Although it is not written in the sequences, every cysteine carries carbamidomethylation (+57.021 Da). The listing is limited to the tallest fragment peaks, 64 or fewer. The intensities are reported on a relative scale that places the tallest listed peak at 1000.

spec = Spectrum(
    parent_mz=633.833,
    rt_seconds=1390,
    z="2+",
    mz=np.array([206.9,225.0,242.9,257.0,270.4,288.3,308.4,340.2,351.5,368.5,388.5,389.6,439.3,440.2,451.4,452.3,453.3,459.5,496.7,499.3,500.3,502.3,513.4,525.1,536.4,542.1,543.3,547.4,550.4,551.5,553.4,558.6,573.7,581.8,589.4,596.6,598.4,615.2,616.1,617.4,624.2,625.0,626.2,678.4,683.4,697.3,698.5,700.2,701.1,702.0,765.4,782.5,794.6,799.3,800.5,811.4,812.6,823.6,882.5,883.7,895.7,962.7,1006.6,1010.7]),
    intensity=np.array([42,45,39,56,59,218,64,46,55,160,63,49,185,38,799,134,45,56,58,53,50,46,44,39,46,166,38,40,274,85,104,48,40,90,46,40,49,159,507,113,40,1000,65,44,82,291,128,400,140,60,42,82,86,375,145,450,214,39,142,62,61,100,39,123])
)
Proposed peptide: QQQANFVYLR
ID confidence: high, 99%
Modified residues: none | Intensity explained: 62% | Protein match: N-acetylmuramoyl-L-alanine amidase (SLIV_03390, A0ABN4DKQ7) | Species: Streptomyces lividans | Residues whose order the peaks leave open: L9-R10
Peaks accounted for: 288.3 = y2, 439.3 = b4-NH3, 440.2 = b4-NH3 iso1, 451.4 = y3, 452.3 = y3 iso1, 550.4 = y4, 551.5 = y4 iso1, 553.4 = b5-NH3, 625.0 = precursor-H2O 2+, 697.3 = y5, 698.5 = y5 iso1, 700.2 = b6-NH3, 701.1 = b6-NH3 iso1, 799.3 = b7-NH3, 800.5 = b7-NH3 iso1, 811.4 = y6, 812.6 = y6 iso1, 882.5 = y7, 883.7 = y7 iso1, 1010.7 = y8

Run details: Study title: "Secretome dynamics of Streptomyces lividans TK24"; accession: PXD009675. The sample was sourced from Streptomyces lividans TK24. The digesting enzyme was trypsin. Ion dissociation was performed by CID. Fragment tolerance: 0.5 m/z.